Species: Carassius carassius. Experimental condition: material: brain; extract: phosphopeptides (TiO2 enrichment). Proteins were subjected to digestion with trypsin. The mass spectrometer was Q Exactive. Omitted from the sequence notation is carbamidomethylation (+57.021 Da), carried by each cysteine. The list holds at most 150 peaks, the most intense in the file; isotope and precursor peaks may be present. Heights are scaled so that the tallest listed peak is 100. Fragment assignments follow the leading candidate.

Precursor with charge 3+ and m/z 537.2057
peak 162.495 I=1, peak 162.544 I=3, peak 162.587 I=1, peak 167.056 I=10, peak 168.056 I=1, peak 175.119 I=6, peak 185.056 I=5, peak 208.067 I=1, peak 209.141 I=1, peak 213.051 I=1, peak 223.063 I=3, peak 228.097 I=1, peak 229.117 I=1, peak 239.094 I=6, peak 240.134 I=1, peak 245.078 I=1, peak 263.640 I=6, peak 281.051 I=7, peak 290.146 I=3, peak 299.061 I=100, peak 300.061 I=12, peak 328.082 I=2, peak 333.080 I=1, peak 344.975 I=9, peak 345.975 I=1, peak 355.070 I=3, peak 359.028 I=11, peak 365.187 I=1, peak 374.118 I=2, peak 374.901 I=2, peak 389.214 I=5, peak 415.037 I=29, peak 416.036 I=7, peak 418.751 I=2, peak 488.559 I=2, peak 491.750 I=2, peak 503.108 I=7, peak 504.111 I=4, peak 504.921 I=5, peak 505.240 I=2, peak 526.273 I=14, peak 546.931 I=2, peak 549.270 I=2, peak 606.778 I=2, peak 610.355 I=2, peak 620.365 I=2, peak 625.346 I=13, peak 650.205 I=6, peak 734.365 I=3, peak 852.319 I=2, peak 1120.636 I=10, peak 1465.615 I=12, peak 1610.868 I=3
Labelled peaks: 175.12 [y1]; 185.06 [b2-H3PO4]; 263.64 [y4++]; 290.15 [y2]; 389.21 [y3]; 491.75 [y8++]; 526.27 [y4]; 549.27 [y9++]; 606.78 [y10++]; 625.35 [y5]
Call: DS[Phospho]DDDEEVVHVDR, probability 99%
Mods: phosphorylation on S2; Elemental formula: C60H93N18O32P; Calculated mass: 1608.5941 Da; Precursor error: +0.7 ppm; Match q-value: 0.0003; Source protein: Syntaxin-1B (LOC113119657, A0A6P6RH79); Position in protein: 13-25; Observed mass: 1608.595 Da